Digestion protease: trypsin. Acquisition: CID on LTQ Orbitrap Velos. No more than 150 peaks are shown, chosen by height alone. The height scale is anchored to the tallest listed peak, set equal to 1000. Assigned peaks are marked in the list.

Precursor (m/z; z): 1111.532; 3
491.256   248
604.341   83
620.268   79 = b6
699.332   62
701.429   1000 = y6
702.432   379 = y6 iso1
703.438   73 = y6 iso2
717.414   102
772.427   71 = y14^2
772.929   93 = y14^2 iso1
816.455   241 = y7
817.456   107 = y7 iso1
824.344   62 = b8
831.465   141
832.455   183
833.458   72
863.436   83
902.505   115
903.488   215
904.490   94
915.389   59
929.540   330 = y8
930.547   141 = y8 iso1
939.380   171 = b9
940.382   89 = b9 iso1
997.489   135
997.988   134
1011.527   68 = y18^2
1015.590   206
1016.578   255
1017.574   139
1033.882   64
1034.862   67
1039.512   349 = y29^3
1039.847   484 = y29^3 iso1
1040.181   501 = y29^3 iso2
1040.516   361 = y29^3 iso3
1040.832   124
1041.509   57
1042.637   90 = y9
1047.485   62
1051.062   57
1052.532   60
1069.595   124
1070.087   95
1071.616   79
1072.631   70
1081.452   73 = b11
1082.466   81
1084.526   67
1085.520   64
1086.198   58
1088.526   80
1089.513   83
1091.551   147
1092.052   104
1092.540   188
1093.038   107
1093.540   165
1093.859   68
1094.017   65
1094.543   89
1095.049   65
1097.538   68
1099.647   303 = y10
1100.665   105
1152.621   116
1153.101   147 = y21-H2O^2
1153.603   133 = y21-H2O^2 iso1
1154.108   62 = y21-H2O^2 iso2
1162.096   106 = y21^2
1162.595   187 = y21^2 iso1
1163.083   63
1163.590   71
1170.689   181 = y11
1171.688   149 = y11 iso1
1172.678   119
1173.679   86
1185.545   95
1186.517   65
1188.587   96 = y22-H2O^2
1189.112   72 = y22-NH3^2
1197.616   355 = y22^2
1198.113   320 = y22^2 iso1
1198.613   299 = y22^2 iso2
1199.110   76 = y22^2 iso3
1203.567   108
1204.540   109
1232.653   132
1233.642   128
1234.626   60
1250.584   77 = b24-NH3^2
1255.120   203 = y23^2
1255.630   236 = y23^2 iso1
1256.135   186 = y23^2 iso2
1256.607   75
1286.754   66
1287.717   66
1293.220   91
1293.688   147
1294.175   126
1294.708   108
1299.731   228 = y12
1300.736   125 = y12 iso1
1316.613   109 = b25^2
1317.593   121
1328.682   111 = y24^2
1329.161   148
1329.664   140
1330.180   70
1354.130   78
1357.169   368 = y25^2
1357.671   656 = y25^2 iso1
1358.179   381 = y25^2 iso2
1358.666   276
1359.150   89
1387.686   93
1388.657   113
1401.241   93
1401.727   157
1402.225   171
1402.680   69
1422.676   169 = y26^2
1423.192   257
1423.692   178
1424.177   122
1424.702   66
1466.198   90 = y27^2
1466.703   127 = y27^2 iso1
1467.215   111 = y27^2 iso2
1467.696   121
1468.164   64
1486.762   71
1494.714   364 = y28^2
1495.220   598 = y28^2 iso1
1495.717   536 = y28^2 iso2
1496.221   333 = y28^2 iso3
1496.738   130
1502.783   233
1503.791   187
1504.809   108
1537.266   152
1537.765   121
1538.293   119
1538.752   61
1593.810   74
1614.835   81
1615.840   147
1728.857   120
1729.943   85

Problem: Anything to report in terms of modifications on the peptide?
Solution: Reportable modification: yes; deamidation on Q20.

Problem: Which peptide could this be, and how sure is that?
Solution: SEKGSMGFDAATETYVDMIQ(deam)AGIIDPTKVTR
Conf.: 98%
Alternatives: n/a